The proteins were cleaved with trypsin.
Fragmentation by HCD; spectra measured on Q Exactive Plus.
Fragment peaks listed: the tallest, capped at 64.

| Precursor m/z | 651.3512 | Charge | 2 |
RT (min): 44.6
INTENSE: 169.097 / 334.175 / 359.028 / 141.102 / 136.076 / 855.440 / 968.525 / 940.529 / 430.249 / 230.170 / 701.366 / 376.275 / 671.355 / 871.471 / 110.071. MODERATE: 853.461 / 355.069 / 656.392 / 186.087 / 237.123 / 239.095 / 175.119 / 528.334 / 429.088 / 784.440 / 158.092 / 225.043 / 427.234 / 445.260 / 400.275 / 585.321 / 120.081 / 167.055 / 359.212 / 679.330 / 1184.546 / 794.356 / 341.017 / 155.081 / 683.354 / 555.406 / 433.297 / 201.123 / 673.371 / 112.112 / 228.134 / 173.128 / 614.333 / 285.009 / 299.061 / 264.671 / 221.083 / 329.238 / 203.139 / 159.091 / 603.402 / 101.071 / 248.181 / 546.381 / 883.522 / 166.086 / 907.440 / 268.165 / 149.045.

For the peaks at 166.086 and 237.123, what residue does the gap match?
Gap of 71.037 observed, consistent with residue mass 71.037 for alanine (A).

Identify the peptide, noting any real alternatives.
[TMT6plex]-EAPSSPGLPAF
Estimated probability: 0.99

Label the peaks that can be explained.
immonium F	120.081
y1	166.086
whole tag	230.170
y2	237.123
internal-PGL	268.165
y3	334.175
b1	359.212
b2	430.249
b4	614.333
a5	673.371
b5-H2O	683.354
b5	701.366
b7	855.440
a8	940.529
b8	968.525

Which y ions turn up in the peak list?
y1, y2 and y3.

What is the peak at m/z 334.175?
At m/z 334.175: y3, corresponding to the last 3 residues (PAF), charge 1+.

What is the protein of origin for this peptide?
Uncharacterized protein (E8L03_00325, A0ABX6NA38), residues 291 to 301; the same sequence is also encoded elsewhere (other genes: 1).